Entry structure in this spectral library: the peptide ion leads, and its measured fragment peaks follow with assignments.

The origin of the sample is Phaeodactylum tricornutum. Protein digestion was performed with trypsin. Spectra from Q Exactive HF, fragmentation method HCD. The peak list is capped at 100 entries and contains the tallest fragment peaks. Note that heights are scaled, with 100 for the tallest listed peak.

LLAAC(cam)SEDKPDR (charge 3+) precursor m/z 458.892
101.071 (11); 102.056 (18) <immonium E>; 110.071 (12);
112.087 (5) <immonium R-NH3>; 115.050 (3); 115.087 (38) <int(AA-CO)>;
116.016 (3); 116.071 (4); 120.081 (3);
127.051 (5); 127.087 (23); 129.066 (3);
129.102 (60); 129.113 (4) <immonium R>; 130.086 (14);
133.043 (61) <immonium C(cam)>; 136.076 (15); 138.055 (3);
141.066 (5); 143.081 (23) <int(AA)>; 143.118 (9);
145.060 (4); 147.113 (21); 155.081 (12);
157.061 (9); 157.134 (23) <int(LA-CO)>; 158.092 (9) <y1-NH3>;
159.077 (4); 160.107 (4); 169.060 (5);
172.107 (4); 173.055 (10); 175.119 (100) <y1>;
183.113 (23); 185.128 (22) <int(LA)>; 187.071 (15);
197.055 (4); 198.123 (5); 199.180 (93) <a2>;
201.123 (13); 204.080 (4) <int(AC(cam)-CO)>; 210.126 (4);
212.102 (7); 215.048 (4); 216.098 (8);
217.082 (4) <int(SE)>; 220.074 (5) <int(C(cam)S-CO)>; 226.118 (10);
226.155 (8) <int(KP)>; 227.175 (19) <b2>; 232.075 (12) <int(AC(cam))>;
244.135 (4); 244.165 (48); 248.070 (5) <int(C(cam)S)>;
254.076 (3); 258.107 (4); 290.145 (4) <y2>;
297.155 (3); 303.112 (12) <int(AAC(cam))>; 332.109 (4) <int(SED)>;
343.236 (3); 344.157 (3); 352.639 (5);
355.085 (3); 359.100 (3); 361.181 (4);
365.182 (9); 370.173 (4) <y3-NH3>; 371.180 (8) <y6-H2O^2>;
382.209 (9); 387.199 (63) <y3>; 398.143 (4);
402.172 (3); 407.148 (11); 410.172 (11);
418.204 (12); 420.164 (5); 423.701 (14) <y7^2>;
426.118 (4); 475.227 (3); 492.139 (3) <int(C(cam)SED)>;
494.709 (4) <y8-H2O^2>; 495.703 (4); 503.716 (41) <y8^2>;
505.233 (17); 507.173 (4); 515.293 (73) <y4>;
539.235 (30) <y9^2>; 558.323 (5); 574.751 (25) <y10^2>;
630.318 (24) <y5>; 665.261 (3); 722.284 (12);
741.350 (3) <y6-H2O>; 759.356 (20) <y6>; 819.342 (5);
828.378 (4) <y7-H2O>; 846.394 (66) <y7>; 1006.426 (23) <y8>;
1077.457 (5) <y9>
Match probability: 0.90

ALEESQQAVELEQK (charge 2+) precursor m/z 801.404
102.056 (11) <immonium E>; 107.172 (6); 110.071 (9);
111.546 (6); 120.081 (9); 129.102 (51) <y1-H2O>;
130.086 (13) <y1-NH3>; 134.463 (6); 147.112 (40) <y1>;
155.081 (8); 157.133 (100) <a2>; 169.134 (13);
171.078 (6); 175.119 (27); 185.128 (78) <b2>;
187.107 (8); 197.129 (11); 198.087 (9) <int(SQ-H2O)>;
201.122 (9); 204.135 (16); 215.138 (8) <int(LE-CO)>;
216.097 (42) <int(SQ)>; 240.098 (7) <int(EQ-H2O)>; 241.082 (11) <int(EE-H2O)>;
243.134 (27) <int(LE)>; 257.160 (11) <y2-H2O>; 258.110 (9) <int(EQ)>;
258.145 (36) <y2-NH3>; 259.093 (14) <int(EE)>; 272.162 (7);
275.172 (28) <y2>; 296.160 (11) <b3-H2O>; 302.183 (14);
311.135 (8); 314.169 (29) <b3>; 317.220 (8);
327.128 (12); 329.182 (10); 370.243 (7);
386.202 (27) <y3-H2O>; 388.254 (16); 404.217 (23) <y3>;
411.187 (8); 413.243 (10); 415.196 (9) <int(SQQA)>;
458.234 (60); 484.200 (7); 489.303 (10);
517.296 (40) <y4>; 602.385 (12); 615.315 (7);
637.172 (8); 646.341 (44) <y5>; 738.359 (12);
745.400 (9) <y6>; 758.471 (9); 775.351 (9);
784.461 (10); 816.445 (32) <y7>; 821.373 (10);
840.400 (10); 927.473 (15) <y8-NH3>; 944.502 (11) <y8>;
1055.529 (8) <y9-NH3>; 1159.585 (25) <y10>; 1228.593 (11);
1229.614 (13)
Match probability: 0.99

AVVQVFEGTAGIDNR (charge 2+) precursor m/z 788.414
101.071 (16) <immonium Q>; 102.055 (6) <immonium E>; 110.071 (6);
117.102 (4); 120.072 (4); 120.081 (100) <immonium F>;
127.087 (8); 129.102 (38); 130.086 (20);
136.076 (39); 143.118 (46) <a2>; 147.112 (28);
158.092 (4) <y1-NH3>; 165.102 (29); 171.113 (64) <b2>;
171.148 (6); 175.119 (47) <y1>; 183.112 (7);
185.092 (6); 185.165 (6); 187.143 (5);
197.128 (8); 199.108 (6); 199.179 (5);
200.138 (18) <int(VQ-CO)>; 201.123 (6); 211.107 (4);
212.104 (4); 213.087 (12); 213.159 (4);
215.139 (17); 225.159 (5); 228.110 (5);
228.134 (86) <int(VQ)>; 232.139 (8); 234.144 (6);
237.122 (4); 245.077 (5); 251.101 (7);
259.108 (6); 265.119 (27); 270.147 (6);
270.180 (21) <b3>; 272.135 (13) <y2-NH3>; 276.134 (22);
279.098 (14); 286.139 (7) <int(GID)>; 287.207 (5);
289.162 (83) <y2>; 293.113 (30); 294.179 (5);
299.169 (4); 302.170 (4); 302.205 (8);
326.173 (5); 327.202 (14) <int(VVQ)>; 359.170 (8);
371.192 (5); 377.182 (5); 381.210 (5) <b4-NH3>;
398.237 (16) <b4>; 457.243 (8); 486.288 (6);
489.235 (5); 497.305 (5) <b5>; 515.278 (8);
517.308 (18); 574.292 (18) <y5>; 645.327 (17) <y6>;
680.304 (15); 729.381 (21); 746.367 (6) <y7>;
786.402 (6); 803.395 (44) <y8>; 809.346 (5);
830.431 (20) <b8>; 914.433 (4) <y9-H2O>; 915.426 (5) <y9-NH3>;
922.430 (7); 932.444 (33) <y9>; 933.435 (16);
943.516 (19); 950.455 (6); 958.433 (6);
1035.515 (6); 1061.504 (5) <y10-H2O>; 1072.554 (18);
1079.512 (76) <y10>; 1118.465 (5); 1173.601 (20);
1178.580 (40) <y11>; 1180.594 (6); 1189.508 (5);
1199.589 (4); 1290.615 (16); 1291.594 (5);
1299.626 (4); 1300.630 (5); 1306.628 (6) <y12>;
1411.397 (4)
Match probability: 0.90

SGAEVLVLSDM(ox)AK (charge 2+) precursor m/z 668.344
101.071 (6); 102.055 (20) <immonium E>; 110.072 (23);
120.081 (47); 127.087 (18); 129.066 (5);
129.102 (46) <y1-H2O>; 130.086 (15) <y1-NH3>; 136.076 (40);
145.060 (31) <b2>; 147.113 (30) <y1>; 155.081 (17);
157.133 (25); 158.092 (6); 159.091 (17);
171.076 (19); 171.112 (5); 173.092 (7);
175.119 (58); 180.102 (7); 181.097 (6);
183.075 (5); 183.149 (38); 185.129 (24);
185.164 (25); 193.060 (28); 197.128 (5);
199.071 (7); 199.180 (13); 201.087 (25);
201.123 (14) <y2-NH3>; 211.070 (20); 211.143 (14);
212.102 (5); 213.159 (15); 215.139 (6);
216.098 (42) <b3>; 219.149 (6); 226.117 (6);
243.134 (5); 246.155 (45); 258.108 (12);
258.142 (5); 276.164 (12); 282.108 (6);
283.139 (5); 288.202 (6); 300.121 (9);
300.155 (11); 301.187 (15) <y3-CH4SO>; 302.197 (5);
308.086 (7); 317.146 (5); 326.096 (21);
327.131 (7) <b4-H2O>; 343.206 (5); 344.109 (100);
345.146 (28); 355.165 (6); 359.026 (12);
361.026 (5); 379.160 (15); 390.207 (16) <y7^2>;
399.184 (6); 415.183 (13); 416.211 (17) <a5>;
425.164 (5); 426.194 (7) <b5-H2O>; 432.219 (5);
443.175 (18); 444.207 (17) <b5>; 480.212 (5) <y4>;
503.242 (22) <y5-CH4SO>; 519.253 (25); 531.289 (6);
538.251 (5); 543.325 (59); 567.245 (28) <y5>;
569.240 (5); 616.330 (27) <y6-CH4SO>; 632.335 (40);
658.352 (6); 680.327 (27) <y6>; 681.318 (22);
701.388 (5); 715.378 (79); 775.390 (6);
779.377 (55); 788.420 (5); 805.419 (7);
828.463 (83); 892.465 (35); 922.450 (6);
927.525 (13); 942.501 (5); 955.489 (5);
1007.476 (19); 1070.552 (20); 1104.537 (5);
1183.645 (7)
Match probability: 0.99

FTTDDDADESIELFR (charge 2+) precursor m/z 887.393
110.072 (17); 120.081 (100) <immonium F>; 127.087 (11);
129.103 (50); 130.087 (12); 136.075 (58);
147.113 (32); 159.091 (15); 169.098 (9);
171.112 (9); 171.149 (14); 173.128 (9);
175.119 (48) <y1>; 176.107 (38); 185.055 (9);
185.091 (12); 185.165 (40); 199.072 (9);
199.108 (19); 199.144 (13); 201.123 (14);
213.160 (35); 217.082 (14); 221.129 (49) <a2>;
229.117 (10); 231.113 (9) <b2-H2O>; 243.134 (13);
249.124 (9) <b2>; 260.377 (8); 262.152 (39);
263.104 (10); 268.165 (9); 286.141 (14);
302.206 (35); 303.143 (9); 318.142 (8);
322.187 (16) <y2>; 332.110 (13) <int(TDD)>; 433.171 (11);
564.314 (13) <y4>; 569.263 (8); 764.426 (40) <y6>;
874.466 (11); 893.465 (34) <y7>; 894.482 (13);
903.018 (9); 1008.493 (39) <y8>; 1009.509 (16);
1079.535 (31) <y9>; 1117.554 (11); 1194.550 (18) <y10>;
1238.560 (9); 1309.571 (13) <y11>; 1424.630 (17) <y12>;
1599.245 (9)
Match probability: 0.99